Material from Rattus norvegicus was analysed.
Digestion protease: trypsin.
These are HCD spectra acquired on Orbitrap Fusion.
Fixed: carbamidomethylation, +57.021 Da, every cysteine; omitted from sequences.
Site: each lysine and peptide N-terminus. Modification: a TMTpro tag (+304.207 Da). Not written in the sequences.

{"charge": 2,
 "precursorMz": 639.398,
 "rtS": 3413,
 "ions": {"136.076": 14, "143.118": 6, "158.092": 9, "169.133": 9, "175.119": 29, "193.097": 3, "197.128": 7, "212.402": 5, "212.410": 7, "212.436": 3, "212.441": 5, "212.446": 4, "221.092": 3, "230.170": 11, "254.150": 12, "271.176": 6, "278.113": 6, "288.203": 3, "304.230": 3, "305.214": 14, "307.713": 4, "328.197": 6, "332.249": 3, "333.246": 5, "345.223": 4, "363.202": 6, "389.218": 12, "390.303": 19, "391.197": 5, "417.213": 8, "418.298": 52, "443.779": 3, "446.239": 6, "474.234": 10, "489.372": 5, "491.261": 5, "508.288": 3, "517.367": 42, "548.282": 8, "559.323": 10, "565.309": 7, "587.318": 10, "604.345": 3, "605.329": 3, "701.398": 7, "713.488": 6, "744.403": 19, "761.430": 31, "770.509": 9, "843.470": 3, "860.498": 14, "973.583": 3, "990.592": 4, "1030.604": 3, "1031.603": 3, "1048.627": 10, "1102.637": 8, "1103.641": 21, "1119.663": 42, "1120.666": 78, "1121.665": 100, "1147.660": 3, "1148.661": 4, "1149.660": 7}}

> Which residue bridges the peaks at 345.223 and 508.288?
The distance between the peaks is 163.065, which fits the residue mass of tyrosine (Y), 163.063.

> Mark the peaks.
175.12 is y1+, 288.20 is y2+, 345.22 is y3+, 508.29 is y4+, 565.31 is y5+, 761.43 is y7+, 860.50 is y8+, 418.30 is b1+, 517.37 is b2+, 713.49 is b4+, 770.51 is b5+, 990.59 is b7+, 158.09 is y1-NH3+, 271.18 is y2-NH3+, 328.20 is y3-NH3+, 491.26 is y4-NH3+, 548.28 is y5-NH3+, 744.40 is y7-NH3+, 843.47 is y8-NH3+, 390.30 is a1+, 489.37 is a2+, 254.15 is internal PVG, 278.11 is internal GYG, 391.20 is internal GYGI, 417.21 is internal PVGY, 474.23 is internal PVGYG, 587.32 is internal PVGYGI, 136.08 is imm Y, 305.21 is whole tag

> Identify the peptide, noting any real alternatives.
LVPVGYGIR [confident]